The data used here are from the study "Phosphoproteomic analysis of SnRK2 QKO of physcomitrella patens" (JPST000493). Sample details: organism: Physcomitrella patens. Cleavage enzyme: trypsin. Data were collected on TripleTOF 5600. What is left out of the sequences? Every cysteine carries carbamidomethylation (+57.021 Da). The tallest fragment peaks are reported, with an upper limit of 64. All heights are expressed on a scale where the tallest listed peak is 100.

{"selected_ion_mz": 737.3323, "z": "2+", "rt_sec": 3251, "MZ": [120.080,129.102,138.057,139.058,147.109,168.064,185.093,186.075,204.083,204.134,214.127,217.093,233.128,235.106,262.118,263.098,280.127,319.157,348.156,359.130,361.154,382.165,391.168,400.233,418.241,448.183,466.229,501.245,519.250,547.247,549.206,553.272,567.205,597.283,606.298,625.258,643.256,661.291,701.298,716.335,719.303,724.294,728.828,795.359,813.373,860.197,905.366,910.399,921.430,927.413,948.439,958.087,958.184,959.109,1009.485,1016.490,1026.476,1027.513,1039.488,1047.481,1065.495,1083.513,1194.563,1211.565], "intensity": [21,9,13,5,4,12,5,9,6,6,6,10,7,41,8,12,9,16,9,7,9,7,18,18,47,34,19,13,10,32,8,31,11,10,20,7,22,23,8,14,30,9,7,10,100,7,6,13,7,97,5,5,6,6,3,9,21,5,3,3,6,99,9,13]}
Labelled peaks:
204.134 → y2
319.157 → y3
466.229 → y4
553.272 → y5
716.335 → y6
813.373 → y7
927.413 → y8
1026.476 → y9
1083.513 → y10
1211.565 → y11
606.298 → y11^2+
263.098 → b2
391.168 → b3
448.183 → b4
547.247 → b5
661.291 → b6
129.102 → y1-18
795.359 → y7-18
910.399 → y8-17
1065.495 → y10-18
1194.563 → y11-17
597.283 → y11-18^2+
235.106 → a2
728.828 → prec-17^2+
348.156 → int PYS
120.080 → imm(F)
Proposed sequence: DFQGVNPYSFDGK
Assignment confidence: highly likely, 90%
Mass error: -4.9 ppm
Explained intensity: 66%
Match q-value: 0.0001
Observed mass: 1472.650 Da